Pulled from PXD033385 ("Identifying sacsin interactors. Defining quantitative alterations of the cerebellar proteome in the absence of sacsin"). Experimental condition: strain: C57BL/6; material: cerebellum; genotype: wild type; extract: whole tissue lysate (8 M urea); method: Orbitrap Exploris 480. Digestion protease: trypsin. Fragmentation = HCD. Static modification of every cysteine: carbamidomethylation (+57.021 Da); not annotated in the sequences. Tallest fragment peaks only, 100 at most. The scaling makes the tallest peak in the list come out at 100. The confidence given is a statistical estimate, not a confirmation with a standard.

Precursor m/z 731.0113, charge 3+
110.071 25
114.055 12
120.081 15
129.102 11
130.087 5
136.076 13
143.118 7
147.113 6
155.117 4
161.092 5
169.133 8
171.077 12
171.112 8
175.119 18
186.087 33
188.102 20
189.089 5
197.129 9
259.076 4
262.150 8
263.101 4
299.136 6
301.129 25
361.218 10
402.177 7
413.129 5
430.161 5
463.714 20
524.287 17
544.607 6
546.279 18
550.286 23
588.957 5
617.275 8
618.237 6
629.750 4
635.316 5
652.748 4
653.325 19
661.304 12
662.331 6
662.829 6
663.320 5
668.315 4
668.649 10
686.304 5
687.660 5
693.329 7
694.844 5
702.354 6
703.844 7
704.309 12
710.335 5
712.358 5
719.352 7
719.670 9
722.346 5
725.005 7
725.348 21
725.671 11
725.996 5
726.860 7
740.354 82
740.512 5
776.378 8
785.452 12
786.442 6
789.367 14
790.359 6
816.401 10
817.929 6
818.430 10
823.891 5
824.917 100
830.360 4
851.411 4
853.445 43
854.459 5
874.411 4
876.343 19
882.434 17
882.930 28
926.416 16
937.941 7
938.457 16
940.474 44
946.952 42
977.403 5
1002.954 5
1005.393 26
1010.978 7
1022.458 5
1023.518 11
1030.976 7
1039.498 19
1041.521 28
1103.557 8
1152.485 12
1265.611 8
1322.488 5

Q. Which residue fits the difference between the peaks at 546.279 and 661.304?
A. Observed difference: 115.025. Matching residue: aspartate (D). Residue mass: 115.027.

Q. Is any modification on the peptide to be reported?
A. Yes. What should be reported: acetylation on the N-terminus.

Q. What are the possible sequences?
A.
1) [Acetyl]-AGQEDPVQREIHQDWANR, probability 99%

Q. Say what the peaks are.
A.
110.07	imm H
114.06	b1
171.08	b2
175.12	y1
299.14	b3
463.71	y7++
546.28	y4
661.30	y5
662.83	y10++
693.33	b12-NH3++
725.01	precursor-H2O+++
725.35	precursor-NH3+++
726.86	y11++
789.37	y6
816.40	y13-NH3++
824.92	y13++
882.43	y14++
882.93	y14++ isotope
926.42	y7
937.94	y15-H2O++
946.95	y15++
1010.98	y16++
1030.98	y17-NH3++
1039.50	y8
1265.61	b11

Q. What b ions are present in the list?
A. b1, b2, b3 and b11.

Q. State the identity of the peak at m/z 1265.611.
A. The ion at m/z 1265.611 is b11, corresponding to the first 11 residues (AGQEDPVQREI), charge 1+.

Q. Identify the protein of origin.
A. Protein BRICK1 (BRK1, Q8WUW1, Homo sapiens), residues 2 to 19 (other genes whose proteins hold it: 1).

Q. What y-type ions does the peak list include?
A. y1, y4, y5, y6, y7, y8, y10, y11, y13, y14, y15 and y16.